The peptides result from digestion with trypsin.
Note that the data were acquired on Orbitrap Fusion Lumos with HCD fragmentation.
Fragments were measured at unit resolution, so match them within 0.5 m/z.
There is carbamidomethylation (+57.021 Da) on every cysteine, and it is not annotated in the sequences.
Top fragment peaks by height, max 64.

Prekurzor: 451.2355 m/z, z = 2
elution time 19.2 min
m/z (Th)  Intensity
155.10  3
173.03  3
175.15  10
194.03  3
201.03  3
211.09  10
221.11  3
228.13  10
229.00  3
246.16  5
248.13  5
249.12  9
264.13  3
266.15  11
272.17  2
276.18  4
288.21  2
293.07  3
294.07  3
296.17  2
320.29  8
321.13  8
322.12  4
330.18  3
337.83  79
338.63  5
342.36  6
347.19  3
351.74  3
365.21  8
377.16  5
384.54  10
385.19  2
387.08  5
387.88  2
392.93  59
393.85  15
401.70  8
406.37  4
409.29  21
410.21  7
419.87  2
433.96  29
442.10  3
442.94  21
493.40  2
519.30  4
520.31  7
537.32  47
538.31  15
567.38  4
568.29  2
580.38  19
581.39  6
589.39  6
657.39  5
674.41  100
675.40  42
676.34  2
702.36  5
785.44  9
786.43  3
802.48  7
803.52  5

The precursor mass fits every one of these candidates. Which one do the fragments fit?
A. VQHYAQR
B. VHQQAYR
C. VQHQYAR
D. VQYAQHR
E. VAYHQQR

VQHQYAR (C).

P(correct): 99%
Interpreted peaks:
m/z 674.41: y5
m/z 337.83: y5^2
m/z 537.32: y4
m/z 675.40: y5 13C
m/z 409.29: y3
m/z 538.31: y4 13C
m/z 175.15: y1
m/z 228.13: b2
m/z 211.09: b2-17
m/z 785.44: y6-17
m/z 365.21: b3
m/z 802.48: y6
m/z 520.31: y4-17
m/z 410.21: y3 13C
m/z 657.39: y5-17
m/z 803.52: y6 13C
m/z 246.16: y2
m/z 519.30: y4-18
m/z 347.19: b3-18
m/z 786.43: y6-17 13C
m/z 493.40: b4